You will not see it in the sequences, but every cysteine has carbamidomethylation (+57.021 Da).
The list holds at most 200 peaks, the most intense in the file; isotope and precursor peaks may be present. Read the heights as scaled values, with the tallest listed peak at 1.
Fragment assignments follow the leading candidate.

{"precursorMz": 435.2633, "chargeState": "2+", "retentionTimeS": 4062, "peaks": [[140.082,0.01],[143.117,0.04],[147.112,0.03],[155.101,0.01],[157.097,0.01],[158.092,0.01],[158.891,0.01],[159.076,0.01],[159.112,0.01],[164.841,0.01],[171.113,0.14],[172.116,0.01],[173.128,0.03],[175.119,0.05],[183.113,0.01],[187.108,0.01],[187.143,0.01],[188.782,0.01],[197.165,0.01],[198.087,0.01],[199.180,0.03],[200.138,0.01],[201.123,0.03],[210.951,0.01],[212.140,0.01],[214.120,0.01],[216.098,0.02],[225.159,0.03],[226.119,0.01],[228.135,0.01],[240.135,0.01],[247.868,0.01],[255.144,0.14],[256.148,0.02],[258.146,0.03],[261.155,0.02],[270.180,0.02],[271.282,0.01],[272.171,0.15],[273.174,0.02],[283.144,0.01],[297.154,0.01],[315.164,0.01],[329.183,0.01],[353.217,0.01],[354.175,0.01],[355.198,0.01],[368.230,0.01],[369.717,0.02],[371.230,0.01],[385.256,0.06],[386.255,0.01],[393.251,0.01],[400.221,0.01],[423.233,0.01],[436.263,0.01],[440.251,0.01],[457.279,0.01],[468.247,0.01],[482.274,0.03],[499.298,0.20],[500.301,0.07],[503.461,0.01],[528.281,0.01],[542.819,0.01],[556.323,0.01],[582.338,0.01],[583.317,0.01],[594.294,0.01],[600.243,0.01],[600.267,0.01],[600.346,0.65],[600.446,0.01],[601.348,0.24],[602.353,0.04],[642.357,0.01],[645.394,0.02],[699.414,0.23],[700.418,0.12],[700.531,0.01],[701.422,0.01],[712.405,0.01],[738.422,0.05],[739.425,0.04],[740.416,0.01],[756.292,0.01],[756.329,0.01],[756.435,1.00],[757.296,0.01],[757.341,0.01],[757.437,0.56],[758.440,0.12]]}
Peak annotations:
- y1, 175.119
- y2, 272.171
- y3, 385.256
- y4, 499.298
- y5, 600.346
- y6, 699.414
- y7, 756.435
- b2, 171.113
- b3, 270.180
- b4, 371.230
- y1-NH3, 158.092
- y2-NH3, 255.144
- y3-NH3, 368.230
- y4-NH3, 482.274
- y5-H2O, 582.338
- y5-NH3, 583.317
- y7-H2O, 738.422
- y7-H2O^2, 369.717
- b4-H2O, 353.217
- b5-NH3, 468.247
- a2, 143.117
- int GV, 157.097
- int VT-CO, 173.128
- int VT-H2O, 183.113
- int TN-H2O, 198.087
- int NL-CO, 200.138
- int VT, 201.123
- int TN, 216.098
- int NL, 228.135
- int GVT-H2O, 240.135
- int GVT, 258.146
- int VTN-H2O, 297.154
- int VTN, 315.164
- int TNL, 329.183
- b2 M+1, 172.116
- y2-NH3 M+1, 256.148
- y2 M+1, 273.174
- y3 M+1, 386.255
- y4 M+1, 500.301
- y5 M+1, 601.348
- y5 M+2, 602.353
- y6 M+1, 700.418
- y6 M+2, 701.422
- y7-H2O M+1, 739.425
- y7 M+1, 757.437
- y7 M+2, 758.440
Best hit: IGVTNLPR [0.99]
Modified residues: none
Calculated mass: 868.5131 Da
Share of listed intensity explained: 90%
Backbone bonds with an ion: 7 of 7
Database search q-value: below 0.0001
Protein match: Isoleucine--tRNA ligase (ileS, Q6MKX0)
Precursor neutral mass: 868.512 Da
Order taken from the database: none

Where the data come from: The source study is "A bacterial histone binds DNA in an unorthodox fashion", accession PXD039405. Sample conditions: organism: Bdellovibrio bacteriovorus; material: cells; extract: whole cell extract; method: Q Exactive, HCD, 120 min gradient. Enzyme: trypsin. Fragmentation type: HCD.